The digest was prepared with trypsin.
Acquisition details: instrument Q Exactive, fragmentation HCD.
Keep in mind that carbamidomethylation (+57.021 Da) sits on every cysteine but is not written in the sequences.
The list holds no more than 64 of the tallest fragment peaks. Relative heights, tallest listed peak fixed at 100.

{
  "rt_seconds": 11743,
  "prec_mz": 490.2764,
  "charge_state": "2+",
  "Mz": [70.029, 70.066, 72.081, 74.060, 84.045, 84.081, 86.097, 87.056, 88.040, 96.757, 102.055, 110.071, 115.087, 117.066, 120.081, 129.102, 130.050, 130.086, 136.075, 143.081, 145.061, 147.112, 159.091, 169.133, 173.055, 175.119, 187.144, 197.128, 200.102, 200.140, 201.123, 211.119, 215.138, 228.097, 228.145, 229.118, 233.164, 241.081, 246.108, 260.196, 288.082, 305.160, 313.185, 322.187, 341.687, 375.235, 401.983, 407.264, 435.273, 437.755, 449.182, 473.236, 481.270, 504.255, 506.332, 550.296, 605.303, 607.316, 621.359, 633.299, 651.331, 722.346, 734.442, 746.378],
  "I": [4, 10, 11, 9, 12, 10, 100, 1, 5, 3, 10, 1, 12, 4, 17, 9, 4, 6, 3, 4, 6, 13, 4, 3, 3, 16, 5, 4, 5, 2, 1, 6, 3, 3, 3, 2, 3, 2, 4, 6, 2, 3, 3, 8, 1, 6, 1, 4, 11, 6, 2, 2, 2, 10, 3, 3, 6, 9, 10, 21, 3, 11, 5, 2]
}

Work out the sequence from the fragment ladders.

With a charge of 2+, the precursor at m/z 490.2764 amounts to 978.538 Da as a neutral molecule.

Start at 19.018 (water plus a proton) and follow the y series from the C-terminus:
y1 147.112: +128.094 = K
y2 260.196: +113.084 = L/I
y3 407.264: +147.068 = F
y4 506.332: +99.068 = V
y5 621.359: +115.027 = D
y6 734.442: +113.083 = L/I
From the last y ion to the whole peptide (MH+): 245.10 = a gap, left open

b fragments, read from the N-terminus, starting with one proton (1.007):
b2 145.061: +144.054 = possibly G + S (order not shown)
b3 246.108: +101.047 = T

Sequence with mass gaps: {144.054}TLDVFLK. L = Leu or Ile.

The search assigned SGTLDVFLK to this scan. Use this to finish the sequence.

144.054 Da is SG, whose residues add up to 144.053.
Calculated mass 978.539 Da; observed 978.538 Da.

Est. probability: 99%
Peak identities: imm V (72.081) | imm T (74.060) | imm K-NH3 (84.081) | imm L/I (86.097) | imm D (88.040) | a2 (117.066) | imm F (120.081) | y1-H2O (129.102) | y1-NH3 (130.086) | b2 (145.061) | y1 (147.112) | TL-CO internal (187.144) | TL-H2O internal (197.128) | LD-CO internal (201.123) | TL internal (215.138) | b3-H2O (228.097) | LD internal (229.118) | b3 (246.108) | y2 (260.196) | y3 (407.264) | y8-H2O 2+ (437.755) | parent-H2O 2+ (481.270) | y4 (506.332) | y5 (621.359) | y6 (734.442)